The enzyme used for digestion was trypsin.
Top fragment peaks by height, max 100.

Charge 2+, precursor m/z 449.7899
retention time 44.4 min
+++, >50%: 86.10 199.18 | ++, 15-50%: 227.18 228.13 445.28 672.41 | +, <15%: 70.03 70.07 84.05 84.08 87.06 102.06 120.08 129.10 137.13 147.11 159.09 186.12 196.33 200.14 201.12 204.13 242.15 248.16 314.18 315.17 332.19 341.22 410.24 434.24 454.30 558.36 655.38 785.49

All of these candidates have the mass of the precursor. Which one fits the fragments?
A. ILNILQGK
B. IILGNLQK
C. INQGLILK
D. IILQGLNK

Answer: A
Looking at matched b and y ions, we get 10 for A, 4 for B, 3 for C and 4 for D.

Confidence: very strong
Annotated peaks:
  84.05 Imm-Q-NH3
  84.08 Imm-K-NH3
  86.10 Imm-L/I
  87.06 Imm-N
  129.10 y1-H2O+
  147.11 y1+
  186.12 y2-H2O+
  199.18 a2+
  200.14 int. LN-CO
  204.13 y2+
  227.18 b2+
  228.13 int. LN
  242.15 int. LQ
  314.18 y3-H2O+
  315.17 y3-NH3+
  332.19 y3+
  341.22 b3+
  445.28 y4+
  454.30 b4+
  558.36 y5+
  655.38 y6-NH3+
  672.41 y6+
  785.49 y7+